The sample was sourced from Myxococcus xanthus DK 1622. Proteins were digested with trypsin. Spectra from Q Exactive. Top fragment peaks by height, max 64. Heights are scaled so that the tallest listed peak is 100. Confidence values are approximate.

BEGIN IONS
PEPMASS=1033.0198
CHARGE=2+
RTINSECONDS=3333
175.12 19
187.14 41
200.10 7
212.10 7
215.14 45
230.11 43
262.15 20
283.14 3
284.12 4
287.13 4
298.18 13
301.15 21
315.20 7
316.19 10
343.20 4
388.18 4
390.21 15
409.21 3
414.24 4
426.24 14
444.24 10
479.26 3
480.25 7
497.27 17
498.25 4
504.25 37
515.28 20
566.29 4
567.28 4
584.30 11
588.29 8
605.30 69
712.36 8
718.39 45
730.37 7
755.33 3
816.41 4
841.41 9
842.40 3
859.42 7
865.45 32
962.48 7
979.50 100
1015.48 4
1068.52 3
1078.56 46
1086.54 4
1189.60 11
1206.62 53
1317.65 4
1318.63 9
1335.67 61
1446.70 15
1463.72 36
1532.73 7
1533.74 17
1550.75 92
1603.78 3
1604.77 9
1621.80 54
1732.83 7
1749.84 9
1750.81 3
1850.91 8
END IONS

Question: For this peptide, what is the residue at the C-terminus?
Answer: R, that is, arginine.

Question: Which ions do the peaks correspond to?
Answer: 175.12 = y1; 262.15 = y2; 390.21 = y3; 504.25 = y4; 605.30 = y5; 718.39 = y6; 865.45 = y7; 979.50 = y8; 1078.56 = y9; 1206.62 = y10; 1335.67 = y11; 1463.72 = y12; 1550.75 = y13; 1621.80 = y14; 1749.84 = y15; 1850.91 = y16; 215.14 = b2; 316.19 = b3; 444.24 = b4; 515.28 = b5; 730.37 = b7; 859.42 = b8; 1086.54 = b10; 1189.60 = y10-NH3; 1317.65 = y11-H2O; 1318.63 = y11-NH3; 1446.70 = y12-NH3; 1532.73 = y13-H2O; 1533.74 = y13-NH3; 1603.78 = y14-H2O; 1604.77 = y14-NH3; 1732.83 = y15-NH3; 298.18 = b3-H2O; 426.24 = b4-H2O; 497.27 = b5-H2O; 498.25 = b5-NH3; 584.30 = b6-H2O; 712.36 = b7-H2O; 841.41 = b8-H2O; 1068.52 = b10-H2O; 187.14 = a2; 200.10 = internal-QA; 212.10 = internal-TQ-H2O; 230.11 = internal-TQ; 283.14 = internal-TQA-H2O; 287.13 = internal-QAS; 301.15 = internal-TQA; 343.20 = internal-LTQ; 388.18 = internal-TQAS; 414.24 = internal-LTQA

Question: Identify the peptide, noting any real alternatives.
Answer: TLTQASQEQVNFLTNQSR (99%)

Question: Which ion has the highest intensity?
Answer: The peak at m/z 979.50 is the ion y8, which here means the last 8 residues (NFLTNQSR), charge 1+.

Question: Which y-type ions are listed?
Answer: y1, y2, y3, y4, y5, y6, y7, y8, y9, y10, y11, y12, y13, y14, y15 and y16.

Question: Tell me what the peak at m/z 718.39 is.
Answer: The peak at m/z 718.39 comes from y6, that is, the last 6 residues (LTNQSR), charge 1+.

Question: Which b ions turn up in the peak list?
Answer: b2, b3, b4, b5, b7, b8 and b10.